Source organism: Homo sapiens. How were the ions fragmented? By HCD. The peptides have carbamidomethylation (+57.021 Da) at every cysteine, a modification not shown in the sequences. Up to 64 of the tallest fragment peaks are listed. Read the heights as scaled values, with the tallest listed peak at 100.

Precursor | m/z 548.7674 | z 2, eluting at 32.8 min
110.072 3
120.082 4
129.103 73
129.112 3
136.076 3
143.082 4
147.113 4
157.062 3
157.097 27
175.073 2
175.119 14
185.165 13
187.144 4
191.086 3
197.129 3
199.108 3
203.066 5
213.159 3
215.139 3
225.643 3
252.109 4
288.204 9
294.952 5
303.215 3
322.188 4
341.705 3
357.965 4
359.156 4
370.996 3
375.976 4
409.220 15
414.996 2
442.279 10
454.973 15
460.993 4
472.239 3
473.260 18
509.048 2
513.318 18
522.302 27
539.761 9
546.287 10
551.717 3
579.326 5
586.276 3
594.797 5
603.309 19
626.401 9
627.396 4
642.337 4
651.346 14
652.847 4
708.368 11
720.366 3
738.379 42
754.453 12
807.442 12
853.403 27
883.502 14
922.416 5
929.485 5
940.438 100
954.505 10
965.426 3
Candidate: GVSDSELSFR
Match probability: 99%
Modified residues: none
Elemental formula: C46H73N13O18
Calculated mass: 1095.5197 Da
Protein match: LIM/homeobox protein Lhx4 (LHX4, Q969G2)
Species: Homo sapiens
Precursor neutral mass: 1095.520 Da
Ions assigned:
110.072 3 ?
120.082 4 immonium F
129.103 73 a(2)
129.112 3 immonium R
136.076 3 ?
143.082 4 ?
147.113 4 ?
157.062 3 ?
157.097 27 b(2)
175.073 2 internal-SD-CO
175.119 14 y(1)
185.165 13 ?
187.144 4 ?
191.086 3 ?
197.129 3 ?
199.108 3 ?
203.066 5 internal-SD
213.159 3 ?
215.139 3 ?
225.643 3 ?
252.109 4 ?
288.204 9 ?
294.952 5 ?
303.215 3 ?
322.188 4 y(2)
341.705 3 ?
357.965 4 ?
359.156 4 b(4)
370.996 3 ?
375.976 4 ?
409.220 15 y(3)
414.996 2 ?
442.279 10 ?
454.973 15 ?
460.993 4 ?
472.239 3 ?
473.260 18 ?
509.048 2 ?
513.318 18 ?
522.302 27 y(4)
539.761 9 p-H2O++
546.287 10 ?
551.717 3 ?
579.326 5 ?
586.276 3 ?
594.797 5 ?
603.309 19 ?
626.401 9 ?
627.396 4 ?
642.337 4 ?
651.346 14 y(5)
652.847 4 ?
708.368 11 ?
720.366 3 y(6)-H2O
738.379 42 y(6)
754.453 12 ?
807.442 12 ?
853.403 27 y(7)
883.502 14 ?
922.416 5 b(9)
929.485 5 ?
940.438 100 y(8)
954.505 10 ?
965.426 3 ?